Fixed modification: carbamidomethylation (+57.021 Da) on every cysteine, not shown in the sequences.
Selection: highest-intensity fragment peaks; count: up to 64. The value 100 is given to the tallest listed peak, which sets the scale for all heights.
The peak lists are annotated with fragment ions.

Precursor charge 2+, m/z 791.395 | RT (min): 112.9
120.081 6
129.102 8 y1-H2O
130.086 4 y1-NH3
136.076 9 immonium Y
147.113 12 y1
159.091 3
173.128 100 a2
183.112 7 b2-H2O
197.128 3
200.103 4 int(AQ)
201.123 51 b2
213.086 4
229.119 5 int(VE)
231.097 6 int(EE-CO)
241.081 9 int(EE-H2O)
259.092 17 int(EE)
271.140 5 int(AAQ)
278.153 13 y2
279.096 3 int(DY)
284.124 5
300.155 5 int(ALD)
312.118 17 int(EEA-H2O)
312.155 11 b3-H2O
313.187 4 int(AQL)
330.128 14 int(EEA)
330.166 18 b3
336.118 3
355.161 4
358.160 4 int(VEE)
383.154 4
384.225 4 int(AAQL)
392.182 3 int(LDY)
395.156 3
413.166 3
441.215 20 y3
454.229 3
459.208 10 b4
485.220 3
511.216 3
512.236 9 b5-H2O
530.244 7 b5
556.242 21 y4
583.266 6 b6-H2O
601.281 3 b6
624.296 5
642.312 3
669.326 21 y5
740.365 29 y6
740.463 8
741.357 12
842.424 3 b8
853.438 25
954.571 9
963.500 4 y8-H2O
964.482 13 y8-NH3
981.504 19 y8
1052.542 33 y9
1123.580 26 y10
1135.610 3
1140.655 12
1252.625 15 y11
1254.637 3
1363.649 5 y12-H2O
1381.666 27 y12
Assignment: TVEEAAQLALDYMK (high, 99%)
Elemental formula: C69H112N16O24S | Calculated mass: 1580.7756 Da | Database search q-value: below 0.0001 | Protein: Isoaspartyl peptidase/L-asparaginase (Asrgl1, Q8C0M9) | Measured neutral mass: 1580.775 Da | Order not fixed by the main ion series: T1-V2, Q7-L8

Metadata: The specimen is from Mus musculus. The sample: material: retina; genotype: wild type; health: healthy; time: postnatal day 38; setting: dark rearing to postnatal day 28, then cyclic light rearing for 9 days; sex: female. Proteins were proteolysed with trypsin. Spectra were acquired by HCD fragmentation; the instrument was Q Exactive.